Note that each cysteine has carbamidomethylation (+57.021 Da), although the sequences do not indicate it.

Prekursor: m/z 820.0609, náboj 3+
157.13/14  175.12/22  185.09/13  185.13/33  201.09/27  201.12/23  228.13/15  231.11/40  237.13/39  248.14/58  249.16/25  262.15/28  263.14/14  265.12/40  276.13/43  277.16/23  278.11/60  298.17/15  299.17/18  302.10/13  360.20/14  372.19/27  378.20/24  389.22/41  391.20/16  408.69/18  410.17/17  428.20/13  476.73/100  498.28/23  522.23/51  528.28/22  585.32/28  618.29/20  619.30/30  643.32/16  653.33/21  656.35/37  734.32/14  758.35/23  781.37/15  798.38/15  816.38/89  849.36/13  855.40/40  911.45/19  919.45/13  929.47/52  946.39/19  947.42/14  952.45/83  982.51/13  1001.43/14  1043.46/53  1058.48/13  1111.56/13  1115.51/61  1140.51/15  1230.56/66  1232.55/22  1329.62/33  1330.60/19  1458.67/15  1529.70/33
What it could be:
  QFLYTYIAEVDGEICASHVSR - very strong, 99%
Modified residues: only the fixed ones
Share of listed intensity explained: 51%
Backbone bonds with an ion: 16 of 20
Protein match: Ropporin-1B (ROPN1B, Q9BZX4)
Species: Homo sapiens
Observed mass: 2457.161 Da
Termini: one end was not made by the enzyme
Annotation: 157.13: internal-IA-CO | 175.12: y1+ | 185.13: internal-IA | 201.09: internal-AE | 248.14: a2+ | 249.16: internal-LY-CO | 262.15: y2+ | 265.12: internal-YT | 276.13: b2+ | 277.16: internal-LY | 302.10: internal-DGE | 372.19: b3-NH3+ | 389.22: b3+ | 408.69: y7++ | 498.28: y4+ | 585.32: y5+ | 653.33: b5+ | 656.35: y6+ | 798.38: b6-H2O+ | 816.38: y7+ | 911.45: b7-H2O+ | 929.47: b7+ | 982.51: b8-H2O+ | 1058.48: y9+ | 1111.56: b9-H2O+ | 1115.51: y10+ | 1230.56: y11+ | 1329.62: y12+ | 1458.67: y13+ | 1529.70: b13+

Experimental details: The sample analysed here came from Homo sapiens. Conditions of this sample: material: spermatozoa; clinical group: healthy normozoospermic fertile. Digest: trypsin. Spectra from Q Exactive HF.